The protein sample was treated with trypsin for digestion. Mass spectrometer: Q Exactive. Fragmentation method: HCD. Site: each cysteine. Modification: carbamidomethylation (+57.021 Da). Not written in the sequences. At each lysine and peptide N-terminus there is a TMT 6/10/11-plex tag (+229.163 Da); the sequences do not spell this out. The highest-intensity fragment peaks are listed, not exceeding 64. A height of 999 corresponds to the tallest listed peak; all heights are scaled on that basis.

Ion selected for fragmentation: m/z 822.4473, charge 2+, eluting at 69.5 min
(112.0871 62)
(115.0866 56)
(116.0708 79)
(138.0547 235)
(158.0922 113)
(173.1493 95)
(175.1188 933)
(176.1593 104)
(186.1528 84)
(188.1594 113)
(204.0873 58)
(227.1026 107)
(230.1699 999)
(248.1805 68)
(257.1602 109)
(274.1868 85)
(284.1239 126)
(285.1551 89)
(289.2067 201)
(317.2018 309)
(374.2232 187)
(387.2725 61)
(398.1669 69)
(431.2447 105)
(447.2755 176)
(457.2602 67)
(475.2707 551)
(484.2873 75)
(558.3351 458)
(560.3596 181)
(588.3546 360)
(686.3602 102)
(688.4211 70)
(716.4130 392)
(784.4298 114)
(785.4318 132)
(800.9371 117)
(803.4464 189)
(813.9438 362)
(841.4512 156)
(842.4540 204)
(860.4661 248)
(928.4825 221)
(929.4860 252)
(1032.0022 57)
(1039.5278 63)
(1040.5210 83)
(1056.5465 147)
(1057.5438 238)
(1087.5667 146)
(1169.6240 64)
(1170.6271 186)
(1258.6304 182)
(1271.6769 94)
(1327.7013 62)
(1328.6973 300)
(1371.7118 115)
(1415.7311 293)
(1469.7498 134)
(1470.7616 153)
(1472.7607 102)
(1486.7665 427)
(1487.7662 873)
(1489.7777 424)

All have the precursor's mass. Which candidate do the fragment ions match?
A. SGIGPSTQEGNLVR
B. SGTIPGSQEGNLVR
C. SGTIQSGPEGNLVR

C - SGTIQSGPEGNLVR.

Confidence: 0.99
Assigned peaks:
112.0871	immonium R-17
158.0922	y1-17
175.1188	y1
227.1026	int(PE)
230.1699	tag ion
257.1602	y2-17
274.1868	y2
284.1239	int(GPE)
285.1551	int(GNL)
289.2067	a1
317.2018	b1
374.2232	b2
387.2725	y3
398.1669	int(PEGN)
447.2755	a3
457.2602	b3-18
475.2707	b3
484.2873	y4-17
558.3351	y5
560.3596	a4
588.3546	b4
688.4211	a5
716.4130	b5
784.4298	y7
785.4318	b6-18
803.4464	b6
841.4512	y8
842.4540	b7-18
860.4661	b7
928.4825	y9
929.4860	y9 M+1
1056.5465	y10
1169.6240	y11
1327.7013	y13